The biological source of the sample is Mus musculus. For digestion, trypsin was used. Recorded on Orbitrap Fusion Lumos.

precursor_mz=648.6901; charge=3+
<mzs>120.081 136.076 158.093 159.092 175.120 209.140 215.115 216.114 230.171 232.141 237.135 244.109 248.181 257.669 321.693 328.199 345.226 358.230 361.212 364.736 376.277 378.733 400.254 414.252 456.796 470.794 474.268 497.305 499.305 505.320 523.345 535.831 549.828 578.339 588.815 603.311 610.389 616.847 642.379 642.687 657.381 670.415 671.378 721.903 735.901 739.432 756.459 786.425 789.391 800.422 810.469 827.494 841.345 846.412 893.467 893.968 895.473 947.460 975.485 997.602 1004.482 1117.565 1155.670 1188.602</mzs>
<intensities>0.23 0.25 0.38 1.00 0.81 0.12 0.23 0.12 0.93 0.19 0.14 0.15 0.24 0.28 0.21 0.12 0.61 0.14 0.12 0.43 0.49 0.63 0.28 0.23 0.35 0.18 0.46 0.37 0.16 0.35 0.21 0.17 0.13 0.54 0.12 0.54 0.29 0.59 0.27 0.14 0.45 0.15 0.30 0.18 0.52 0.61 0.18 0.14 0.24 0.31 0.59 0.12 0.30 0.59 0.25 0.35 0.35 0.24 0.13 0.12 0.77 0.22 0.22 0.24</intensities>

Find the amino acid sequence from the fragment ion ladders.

The 3+ precursor at m/z 648.6901 corresponds to a neutral mass of 1943.048 Da.

y series, read from the C-terminus, starting from water plus a proton (19.018):
y1 175.120: +156.102 = R
y2 232.141: +57.021 = G
y3 345.226: +113.085 = L/I
y4 474.268: +129.042 = E
y5 603.311: +129.043 = E
y6 789.391: +186.080 = W
y7 846.412: +57.021 = G
y8 947.460: +101.048 = T
y9 1004.482: +57.022 = G
y10 1117.565: +113.083 = L/I
y11 1188.602: +71.037 = A
What remains between the final y ion and the whole peptide (MH+)? 755.45 = residues left unassigned

The b ions, taken from the N-terminus, build up from a proton (1.007):
b1 358.230: +357.223 = Q with the terminal +229.16
b(n) 756.459: +398.229 = residues left unassigned
b(n) 827.494: +71.035 = A
b(n) 997.602: +170.108 = a gap that could be A + V, or G + L/I
b(n) 1155.670: +158.068 = a gap that could be A + S, or G + T

Putting the steps together: [TMT6plex]-Q{398.229}ALGTGWEELGR. This is not a full sequence. Read L as L or I.

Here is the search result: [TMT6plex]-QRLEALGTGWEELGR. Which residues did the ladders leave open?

RLE accounts for the 398.229 gap (calc. 398.228).
Whole peptide: calculated 1943.043 Da, measured 1943.048.

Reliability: confident
Matched peaks: 158.093 y1-NH3, 159.092 imm(W), 175.120 y1, 215.115 y2-NH3, 216.114 internal GW-CO, 230.171 intact tag, 232.141 y2, 244.109 internal GW, 257.669 b2^2, 328.199 y3-NH3, 345.226 y3, 358.230 b1, 378.733 b4^2, 414.252 b5^2, 470.794 b6^2, 474.268 y4, 497.305 b2-NH3, 499.305 b7^2, 549.828 b8^2, 578.339 b9^2, 603.311 y5, 610.389 b3-NH3, 642.687 parent-H2O^3, 671.378 b10^2, 735.901 b11^2, 739.432 b4-NH3, 756.459 b4, 789.391 y6, 800.422 b12^2, 810.469 b5-NH3, 827.494 b5, 846.412 y7, 947.460 y8, 997.602 b7, 1004.482 y9, 1117.565 y10, 1155.670 b9, 1188.602 y11